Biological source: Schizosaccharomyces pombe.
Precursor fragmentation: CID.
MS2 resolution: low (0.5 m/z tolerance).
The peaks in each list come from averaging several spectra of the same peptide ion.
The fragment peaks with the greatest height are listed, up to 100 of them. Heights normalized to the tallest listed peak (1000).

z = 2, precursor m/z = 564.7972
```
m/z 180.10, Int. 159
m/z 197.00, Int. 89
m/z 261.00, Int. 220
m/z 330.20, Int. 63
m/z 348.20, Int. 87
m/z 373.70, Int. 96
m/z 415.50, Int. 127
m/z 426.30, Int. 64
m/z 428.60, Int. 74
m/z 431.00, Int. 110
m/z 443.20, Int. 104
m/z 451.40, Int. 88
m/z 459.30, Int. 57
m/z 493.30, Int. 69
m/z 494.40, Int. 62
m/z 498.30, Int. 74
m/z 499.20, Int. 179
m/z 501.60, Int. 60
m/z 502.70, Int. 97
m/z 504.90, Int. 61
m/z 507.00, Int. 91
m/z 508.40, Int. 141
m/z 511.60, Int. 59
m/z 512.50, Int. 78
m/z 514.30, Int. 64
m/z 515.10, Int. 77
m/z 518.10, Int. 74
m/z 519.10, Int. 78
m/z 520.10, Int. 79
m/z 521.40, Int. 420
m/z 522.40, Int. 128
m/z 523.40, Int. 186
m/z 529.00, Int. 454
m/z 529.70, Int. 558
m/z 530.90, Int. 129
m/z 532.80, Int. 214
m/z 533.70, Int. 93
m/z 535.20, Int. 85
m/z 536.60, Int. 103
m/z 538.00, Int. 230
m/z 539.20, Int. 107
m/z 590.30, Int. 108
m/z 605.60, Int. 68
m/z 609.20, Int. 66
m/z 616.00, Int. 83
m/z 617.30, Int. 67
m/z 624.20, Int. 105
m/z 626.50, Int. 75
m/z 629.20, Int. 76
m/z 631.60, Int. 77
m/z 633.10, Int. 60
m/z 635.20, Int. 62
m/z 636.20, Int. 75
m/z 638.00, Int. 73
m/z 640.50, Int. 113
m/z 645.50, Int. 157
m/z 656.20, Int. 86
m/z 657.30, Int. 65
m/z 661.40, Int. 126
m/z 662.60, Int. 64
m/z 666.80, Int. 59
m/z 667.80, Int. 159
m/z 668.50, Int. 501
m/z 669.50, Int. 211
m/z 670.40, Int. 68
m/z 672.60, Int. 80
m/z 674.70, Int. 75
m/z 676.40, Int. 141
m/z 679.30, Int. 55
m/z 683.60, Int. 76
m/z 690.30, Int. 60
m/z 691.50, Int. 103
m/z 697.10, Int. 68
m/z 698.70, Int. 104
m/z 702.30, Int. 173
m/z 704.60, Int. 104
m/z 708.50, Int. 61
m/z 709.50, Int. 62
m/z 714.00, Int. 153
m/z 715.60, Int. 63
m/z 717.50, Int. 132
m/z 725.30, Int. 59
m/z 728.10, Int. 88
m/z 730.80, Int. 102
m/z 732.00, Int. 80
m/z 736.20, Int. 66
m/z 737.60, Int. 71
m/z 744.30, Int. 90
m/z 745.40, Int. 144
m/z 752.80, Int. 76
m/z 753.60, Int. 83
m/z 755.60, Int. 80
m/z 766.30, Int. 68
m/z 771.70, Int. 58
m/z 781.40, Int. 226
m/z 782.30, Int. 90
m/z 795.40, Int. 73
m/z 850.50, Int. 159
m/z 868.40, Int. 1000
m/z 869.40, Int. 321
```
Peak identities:
ion	m/z
y4+	521.40
y5+ +F	668.50
y6+ +L	781.40
y7+ +S	868.40
y8++ +M(ox)	508.40
b2+ +IM(ox)	261.00
b3+ +S	348.20
b3-H2O+	330.20
b4-H2O+	443.20
b5-H2O+	590.30
y4+ isotope	522.40
y5+ isotope	669.50
y6+ isotope	782.30
y7+ isotope	869.40
Top hit: IM(ox)SLFFQAR - secure
Chemical formula: C52H81N13O13S
Calculated mass: 1127.5798 Da
Protein match: Damage-control phosphatase SPCC1393.13 (SPCC1393.13, O94725)
Position in protein: 123-131